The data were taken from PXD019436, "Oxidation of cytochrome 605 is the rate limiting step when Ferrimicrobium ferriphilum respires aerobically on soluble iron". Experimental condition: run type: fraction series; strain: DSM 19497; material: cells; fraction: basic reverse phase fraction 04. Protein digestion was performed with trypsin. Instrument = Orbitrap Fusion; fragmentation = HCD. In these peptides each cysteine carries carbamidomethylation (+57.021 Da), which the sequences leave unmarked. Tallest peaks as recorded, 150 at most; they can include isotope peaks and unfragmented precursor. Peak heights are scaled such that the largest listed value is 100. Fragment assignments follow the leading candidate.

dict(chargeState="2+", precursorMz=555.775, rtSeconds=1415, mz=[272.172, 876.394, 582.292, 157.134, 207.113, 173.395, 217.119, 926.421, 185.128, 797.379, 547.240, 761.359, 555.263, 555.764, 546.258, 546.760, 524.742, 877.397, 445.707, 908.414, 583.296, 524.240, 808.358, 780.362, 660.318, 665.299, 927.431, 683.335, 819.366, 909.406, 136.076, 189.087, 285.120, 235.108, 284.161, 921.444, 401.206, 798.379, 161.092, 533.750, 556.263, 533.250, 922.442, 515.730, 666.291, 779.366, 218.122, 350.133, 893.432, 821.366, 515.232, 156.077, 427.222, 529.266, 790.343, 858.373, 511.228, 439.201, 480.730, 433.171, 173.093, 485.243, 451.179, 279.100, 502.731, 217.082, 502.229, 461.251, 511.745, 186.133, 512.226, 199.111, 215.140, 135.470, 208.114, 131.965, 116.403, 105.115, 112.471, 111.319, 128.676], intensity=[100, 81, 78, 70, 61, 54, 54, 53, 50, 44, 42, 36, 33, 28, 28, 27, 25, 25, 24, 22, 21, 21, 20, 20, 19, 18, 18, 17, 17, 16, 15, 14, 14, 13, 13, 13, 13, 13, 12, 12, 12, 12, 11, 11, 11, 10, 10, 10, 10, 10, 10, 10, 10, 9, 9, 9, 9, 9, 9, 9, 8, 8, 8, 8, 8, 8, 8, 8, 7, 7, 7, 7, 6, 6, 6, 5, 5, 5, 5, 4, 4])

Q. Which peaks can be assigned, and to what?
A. y1 (156.077); y2 (285.120); y5 (582.292); y6 (683.335); y7 (797.379); y8 (926.421); b2 (185.128); b5 (529.266); y7-H2O (779.366); y7-NH3 (780.362); y8-H2O (908.414); y9-NH3^2+ (511.745); a2 (157.134); int PSIE (427.222); b2 13C (186.133); y5 13C (583.296); y7 13C (798.379); y8 13C (927.431)

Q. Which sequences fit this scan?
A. ALENTPSIEH, probability 99%

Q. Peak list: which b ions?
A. b2 and b5.

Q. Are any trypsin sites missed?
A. No site was missed.

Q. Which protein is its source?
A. Acetate--CoA ligase (acsA2, A0A0D8FRT3), residues 208 to 217.